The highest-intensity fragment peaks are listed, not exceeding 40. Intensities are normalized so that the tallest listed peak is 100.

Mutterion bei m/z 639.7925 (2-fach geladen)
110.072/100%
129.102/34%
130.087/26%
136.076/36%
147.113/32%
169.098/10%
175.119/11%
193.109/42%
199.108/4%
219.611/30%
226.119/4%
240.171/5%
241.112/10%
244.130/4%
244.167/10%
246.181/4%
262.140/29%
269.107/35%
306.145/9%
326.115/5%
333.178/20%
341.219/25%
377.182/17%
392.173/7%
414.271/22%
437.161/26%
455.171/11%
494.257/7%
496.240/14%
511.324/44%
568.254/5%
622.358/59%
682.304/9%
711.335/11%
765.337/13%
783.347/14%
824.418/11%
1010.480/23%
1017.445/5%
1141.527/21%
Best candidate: HME(+57.02)LNTYADK (0.90)
Molecular formula: C54H83N15O19S
Precursor mass error: -0.5 ppm
Backbone bonds with an ion: 9 of 9
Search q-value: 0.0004
Protein match: Probable isocitrate dehydrogenase [NAD] subunit alpha, mitochondrial (Idh3a, Q9VWH4)
Fragment matches: 110.072: immonium H, 129.102: y1-H2O, 130.087: y1-NH3, 136.076: immonium Y, 147.113: y1, 241.112: a2, 244.130: y2-H2O, 262.140: y2, 269.107: b2, 333.178: y3, 392.173: b6^2, 437.161: b3-H2O, 455.171: b3, 496.240: y4, 568.254: b4, 682.304: b5, 711.335: y6, 765.337: b6-H2O, 783.347: b6, 824.418: y7, 1010.480: y8, 1017.445: b8, 1141.527: y9

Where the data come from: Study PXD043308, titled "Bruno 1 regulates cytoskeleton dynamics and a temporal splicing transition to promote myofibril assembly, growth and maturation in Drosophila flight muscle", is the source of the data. This sample is of Drosophila melanogaster origin. Experimental condition: material: flight muscle. Digestion: trypsin. Peptides were fragmented with HCD and the spectra were recorded on Q Exactive HF.